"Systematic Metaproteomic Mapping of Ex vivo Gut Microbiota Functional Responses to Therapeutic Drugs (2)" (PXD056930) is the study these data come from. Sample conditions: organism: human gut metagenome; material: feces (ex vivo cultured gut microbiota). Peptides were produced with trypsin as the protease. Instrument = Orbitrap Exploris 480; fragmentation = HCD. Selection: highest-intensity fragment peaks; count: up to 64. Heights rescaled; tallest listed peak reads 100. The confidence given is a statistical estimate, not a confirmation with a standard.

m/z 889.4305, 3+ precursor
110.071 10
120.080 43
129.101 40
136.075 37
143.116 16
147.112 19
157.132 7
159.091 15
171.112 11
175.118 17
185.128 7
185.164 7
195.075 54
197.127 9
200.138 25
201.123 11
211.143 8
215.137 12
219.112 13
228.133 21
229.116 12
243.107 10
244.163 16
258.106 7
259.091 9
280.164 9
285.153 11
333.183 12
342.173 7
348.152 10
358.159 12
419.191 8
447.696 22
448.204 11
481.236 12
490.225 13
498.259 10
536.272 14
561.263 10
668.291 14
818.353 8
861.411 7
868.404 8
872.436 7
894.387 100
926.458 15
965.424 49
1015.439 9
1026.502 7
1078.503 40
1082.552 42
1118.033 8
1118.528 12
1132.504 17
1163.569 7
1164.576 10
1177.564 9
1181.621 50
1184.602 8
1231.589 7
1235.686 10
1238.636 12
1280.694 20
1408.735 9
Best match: AFEAAAQEGSAVVEEVIAPEGYDASR (confident)
Error: +7.1 ppm
Bonds covered: 16 of 25
What each peak is: immonium F at 120.08; immonium Y at 136.08; y1 at 175.12; b2 at 219.11; y3 at 333.18; internal AAAQ at 342.17; b3 at 348.15; internal VEE at 358.16; b4 at 419.19; y8^2 at 447.70; y4 at 448.20; b5 at 490.23; b6 at 561.26; y6 at 668.29; b8 at 818.35; y8 at 894.39; y9 at 965.42; b11-H2O at 1015.44; y10 at 1078.50; b12 at 1132.50; y11 at 1177.56; b13 at 1231.59